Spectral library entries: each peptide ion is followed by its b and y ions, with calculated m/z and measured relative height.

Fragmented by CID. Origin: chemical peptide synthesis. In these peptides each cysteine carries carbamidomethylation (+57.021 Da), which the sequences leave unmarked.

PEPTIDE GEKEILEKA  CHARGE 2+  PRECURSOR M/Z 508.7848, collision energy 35
187.071	55	b2
218.150	250	y2
222.608	28	b4 2+
279.150	14	b5 2+
315.166	83	b3
347.193	180	y3
351.705	28	y6 2+
400.213	69	b7 2+
415.753	999	y7 2+
444.209	250	b4
460.277	361	y4
464.261	624	b8 2+
480.274	69	y8 2+
557.293	319	b5
573.361	305	y5
670.377	375	b6
702.403	583	y6
799.420	791	b7
830.498	180	y7
927.515	42	b8

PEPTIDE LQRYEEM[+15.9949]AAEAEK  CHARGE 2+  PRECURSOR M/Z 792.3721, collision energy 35
347.193	500	y3
519.240	500	b8 2+
547.272	250	y5
719.319	749	b12 2+
765.345	250	y7
1037.472	500	b8
1108.509	250	b9
1237.552	999	b10
1308.589	500	b11
1437.631	749	b12

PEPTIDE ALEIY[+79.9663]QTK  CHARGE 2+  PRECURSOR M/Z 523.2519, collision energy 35
185.128	430	b2
248.160	50	y2
314.171	370	b3
366.670	10	y5 2+
376.219	50	y3
427.255	240	b4
431.191	769	y6 2+
487.733	160	y7 2+
619.249	729	y4
670.285	60	b5
732.333	999	y5
798.343	40	b6
861.375	749	y6
899.391	130	b7

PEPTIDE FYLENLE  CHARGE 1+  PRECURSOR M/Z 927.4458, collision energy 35
311.139	50	b2
375.187	50	y3
424.223	70	b3
504.230	60	y4
553.266	120	b4
617.314	180	y5
667.309	200	b5
780.377	999	y6

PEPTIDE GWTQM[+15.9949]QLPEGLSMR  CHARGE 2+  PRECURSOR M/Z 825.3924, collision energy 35
306.159	10	y2
393.191	120	y3
506.276	30	y4
563.297	90	y5
589.289	30	y10 2+
620.250	30	b5
653.318	50	y11 2+
692.340	30	y6
703.842	190	y12 2+
748.308	50	b6
789.392	999	y7
796.882	40	y13 2+
861.392	300	b7
902.476	160	y8
1030.535	90	y9
1087.488	40	b9
1144.509	20	b10
1177.570	90	y10
1257.593	120	b11
1305.629	20	y11
1344.625	20	b12
1406.677	20	y12
1475.666	30	b13

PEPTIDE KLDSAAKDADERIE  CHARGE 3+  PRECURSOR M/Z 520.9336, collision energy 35
242.186	20	b2
261.145	10	y2
357.213	50	b3
415.224	120	b8 2+
417.246	40	y3
424.193	20	y7 2+
450.743	40	b9 2+
488.241	120	y8 2+
508.256	200	b10 2+
546.288	350	y4
559.278	40	y10 2+
586.320	120	b6
602.794	150	y11 2+
650.828	10	b12 2+
660.307	629	y12 2+
661.315	320	y5
707.370	80	b13 2+
714.414	50	b7
716.849	999	y13 2+
732.352	290	y6
829.441	10	b8
847.379	220	y7
975.474	20	y8

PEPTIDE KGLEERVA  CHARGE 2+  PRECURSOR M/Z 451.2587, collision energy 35
186.124	30	b2
299.208	30	b3
345.224	90	y3
357.201	100	b6 2+
358.701	20	y6 2+
387.211	10	y7 2+
406.735	260	b7 2+
428.250	160	b4
474.267	220	y4
557.293	30	b5
603.310	160	y5
716.394	180	y6
773.415	999	y7
812.462	10	b7

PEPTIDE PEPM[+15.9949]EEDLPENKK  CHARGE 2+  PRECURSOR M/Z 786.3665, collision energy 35
389.251	30	y3
551.275	10	y9 2+
600.233	50	b5
615.346	200	y5
624.792	20	y10 2+
673.319	999	y11 2+
713.314	20	b12 2+
728.430	310	y6
729.276	150	b6
737.840	30	y12 2+
843.457	40	y7
844.303	160	b7
957.387	90	b8
972.500	40	y8
1101.542	50	y9
1183.482	20	b10
1297.525	10	b11
1345.630	70	y11
1425.620	20	b12